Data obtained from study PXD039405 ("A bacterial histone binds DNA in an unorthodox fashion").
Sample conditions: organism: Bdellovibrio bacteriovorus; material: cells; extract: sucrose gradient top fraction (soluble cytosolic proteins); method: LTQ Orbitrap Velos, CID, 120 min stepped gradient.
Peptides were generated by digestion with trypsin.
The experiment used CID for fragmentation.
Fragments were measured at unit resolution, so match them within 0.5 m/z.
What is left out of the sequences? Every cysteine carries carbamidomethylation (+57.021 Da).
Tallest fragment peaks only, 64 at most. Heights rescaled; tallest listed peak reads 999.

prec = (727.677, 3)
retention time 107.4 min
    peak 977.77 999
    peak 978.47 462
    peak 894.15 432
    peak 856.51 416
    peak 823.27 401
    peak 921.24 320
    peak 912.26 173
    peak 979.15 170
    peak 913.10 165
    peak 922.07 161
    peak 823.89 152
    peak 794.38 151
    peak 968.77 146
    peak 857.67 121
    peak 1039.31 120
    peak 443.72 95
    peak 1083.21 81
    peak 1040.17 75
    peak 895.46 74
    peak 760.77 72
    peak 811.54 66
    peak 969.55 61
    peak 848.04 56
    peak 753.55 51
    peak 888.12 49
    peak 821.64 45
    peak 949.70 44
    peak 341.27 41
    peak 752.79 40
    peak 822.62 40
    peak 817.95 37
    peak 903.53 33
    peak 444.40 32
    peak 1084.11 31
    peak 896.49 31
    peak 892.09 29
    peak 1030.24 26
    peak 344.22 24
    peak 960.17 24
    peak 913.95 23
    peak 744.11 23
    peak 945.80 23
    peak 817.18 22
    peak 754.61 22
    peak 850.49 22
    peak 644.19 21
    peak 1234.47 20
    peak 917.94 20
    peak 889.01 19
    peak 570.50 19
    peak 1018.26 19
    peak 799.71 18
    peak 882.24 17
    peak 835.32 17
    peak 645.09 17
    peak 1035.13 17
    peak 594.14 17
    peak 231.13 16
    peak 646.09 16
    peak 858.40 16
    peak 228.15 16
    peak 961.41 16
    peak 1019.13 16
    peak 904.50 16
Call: NLLQAHPSDYM[Oxidation]TEEEFLK
Reliability: 99%
Alternative assignments: -
Theoretical neutral mass: 2180.0096 Da
Bond coverage: 9 of 17
Order taken from the database: N1-L2, P7-M11, F16-K18
Marked peaks:
794.38,y6
895.46,y7
752.79,y12^2
821.64,y13^2
856.51,y14^2
921.24,y15^2
977.77,y16^2
341.27,b3
823.27,b14^2
888.12,b15^2
848.04,y14-H2O^2
912.26,y15-H2O^2 or y15-NH3^2
968.77,y16-H2O^2 or y16-NH3^2
896.49,y7 13C